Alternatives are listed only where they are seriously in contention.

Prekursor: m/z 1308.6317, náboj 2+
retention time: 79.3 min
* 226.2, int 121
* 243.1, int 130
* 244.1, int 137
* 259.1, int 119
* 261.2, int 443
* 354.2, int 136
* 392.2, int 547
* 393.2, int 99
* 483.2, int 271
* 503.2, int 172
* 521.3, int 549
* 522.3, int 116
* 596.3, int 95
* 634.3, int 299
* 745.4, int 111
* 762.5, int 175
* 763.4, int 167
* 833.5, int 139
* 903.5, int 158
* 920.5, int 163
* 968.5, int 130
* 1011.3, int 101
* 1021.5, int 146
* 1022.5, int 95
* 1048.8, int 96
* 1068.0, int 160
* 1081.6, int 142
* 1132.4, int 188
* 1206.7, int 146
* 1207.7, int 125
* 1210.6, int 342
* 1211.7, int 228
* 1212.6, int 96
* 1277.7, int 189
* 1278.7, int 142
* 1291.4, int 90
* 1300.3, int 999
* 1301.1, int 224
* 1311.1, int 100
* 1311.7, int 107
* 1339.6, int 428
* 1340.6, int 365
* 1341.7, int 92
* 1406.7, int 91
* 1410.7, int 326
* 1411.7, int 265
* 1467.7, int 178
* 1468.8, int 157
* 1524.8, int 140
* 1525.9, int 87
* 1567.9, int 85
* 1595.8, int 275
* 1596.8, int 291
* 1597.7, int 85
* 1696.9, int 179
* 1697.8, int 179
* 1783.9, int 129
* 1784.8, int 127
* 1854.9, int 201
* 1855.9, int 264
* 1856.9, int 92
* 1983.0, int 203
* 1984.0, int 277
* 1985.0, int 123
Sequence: ELE[-18.0106]EISERLEEAGGATSAQIEMNK
Est. probability: 0.55
Other possibilities: ELEE[-18.0106]ISERLEEAGGATSAQIEMNK (0.15); E[-18.0106]LEEISERLEEAGGATSAQIEMNK (0.15)
Measured neutral mass: 2615.249 Da
Peak labels for the first candidate:
* 226.2, int 121 b2-NH3
* 243.1, int 130 b2
* 244.1, int 137 y2-NH3
* 259.1, int 119 ?
* 261.2, int 443 y2
* 354.2, int 136 b3
* 392.2, int 547 y3
* 393.2, int 99 y3 M+1
* 483.2, int 271 b4
* 503.2, int 172 y4-H2O
* 521.3, int 549 y4
* 522.3, int 116 y4 M+1
* 596.3, int 95 b5
* 634.3, int 299 y5
* 745.4, int 111 y6-NH3
* 762.5, int 175 y6
* 763.4, int 167 ?
* 833.5, int 139 y7
* 903.5, int 158 ?
* 920.5, int 163 y8
* 968.5, int 130 b8
* 1011.3, int 101 y19++
* 1021.5, int 146 y9
* 1022.5, int 95 y9 M+1
* 1048.8, int 96 b20++
* 1068.0, int 160 ?
* 1081.6, int 142 b9
* 1132.4, int 188 y21++
* 1206.7, int 146 y12
* 1207.7, int 125 y12 M+1
* 1210.6, int 342 b10
* 1211.7, int 228 b10 M+1
* 1212.6, int 96 ?
* 1277.7, int 189 y13
* 1278.7, int 142 y13 M+1
* 1291.4, int 90 ?
* 1300.3, int 999 ?
* 1301.1, int 224 ?
* 1311.1, int 100 ?
* 1311.7, int 107 a11
* 1339.6, int 428 b11
* 1340.6, int 365 b11 M+1
* 1341.7, int 92 ?
* 1406.7, int 91 y14
* 1410.7, int 326 b12
* 1411.7, int 265 b12 M+1
* 1467.7, int 178 b13
* 1468.8, int 157 b13 M+1
* 1524.8, int 140 b14
* 1525.9, int 87 b14 M+1
* 1567.9, int 85 ?
* 1595.8, int 275 b15
* 1596.8, int 291 b15 M+1
* 1597.7, int 85 ?
* 1696.9, int 179 b16
* 1697.8, int 179 b16 M+1
* 1783.9, int 129 b17
* 1784.8, int 127 b17 M+1
* 1854.9, int 201 b18
* 1855.9, int 264 b18 M+1
* 1856.9, int 92 ?
* 1983.0, int 203 b19
* 1984.0, int 277 b19 M+1
* 1985.0, int 123 ?

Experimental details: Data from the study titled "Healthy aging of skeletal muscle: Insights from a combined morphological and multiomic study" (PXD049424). In terms of species, the sample is from Homo sapiens. Proteins were proteolysed with trypsin. These are HCD spectra acquired on Orbitrap Fusion Lumos. Fragments were measured at unit resolution, so match them within 0.5 m/z.